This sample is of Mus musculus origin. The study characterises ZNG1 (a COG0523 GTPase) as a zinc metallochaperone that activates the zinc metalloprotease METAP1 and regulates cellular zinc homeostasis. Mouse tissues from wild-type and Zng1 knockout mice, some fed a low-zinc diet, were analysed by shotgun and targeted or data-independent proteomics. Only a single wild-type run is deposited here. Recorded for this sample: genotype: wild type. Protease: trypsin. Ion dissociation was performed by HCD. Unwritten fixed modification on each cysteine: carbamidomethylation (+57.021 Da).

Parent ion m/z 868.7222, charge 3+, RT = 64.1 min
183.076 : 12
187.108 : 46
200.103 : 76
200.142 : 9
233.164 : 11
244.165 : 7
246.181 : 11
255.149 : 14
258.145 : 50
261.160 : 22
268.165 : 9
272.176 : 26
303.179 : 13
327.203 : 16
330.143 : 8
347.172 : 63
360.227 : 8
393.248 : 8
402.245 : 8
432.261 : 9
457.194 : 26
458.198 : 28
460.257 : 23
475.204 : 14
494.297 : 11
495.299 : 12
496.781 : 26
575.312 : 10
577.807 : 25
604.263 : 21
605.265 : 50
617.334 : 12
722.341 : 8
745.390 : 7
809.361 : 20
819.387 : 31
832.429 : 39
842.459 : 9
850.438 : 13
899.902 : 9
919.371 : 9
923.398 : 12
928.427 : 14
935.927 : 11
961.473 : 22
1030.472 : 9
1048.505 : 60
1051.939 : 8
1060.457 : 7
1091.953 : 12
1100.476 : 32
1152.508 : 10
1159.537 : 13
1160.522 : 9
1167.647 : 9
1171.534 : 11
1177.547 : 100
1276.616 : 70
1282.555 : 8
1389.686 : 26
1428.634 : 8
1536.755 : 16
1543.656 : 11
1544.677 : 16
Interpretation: SVAFPSCGPCLEQSNEEHSNQVK
Chance of being right: 90%
Mods: only the fixed ones | Molecular formula: C107H166N32O40S2 | Theoretical neutral mass: 2603.1381 Da | Precursor error: +2.6 ppm | Explained intensity: 17% | Cleavages seen: 10 of 22 | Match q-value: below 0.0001 | From protein: ATP-dependent DNA helicase Q4 (Recql4, Q75NR7) | Position in protein: 1088-1110 | Observed mass: 2603.145 Da
Fragment annotation:
b2	187.108
y2	246.181
b3	258.145
y5	575.312
y15^2	899.902
y16^2	928.427
y18^2	1051.939
y19-NH3^2	1091.953
y19^2	1100.476
y10	1171.534
y11-NH3	1282.555
y12	1428.634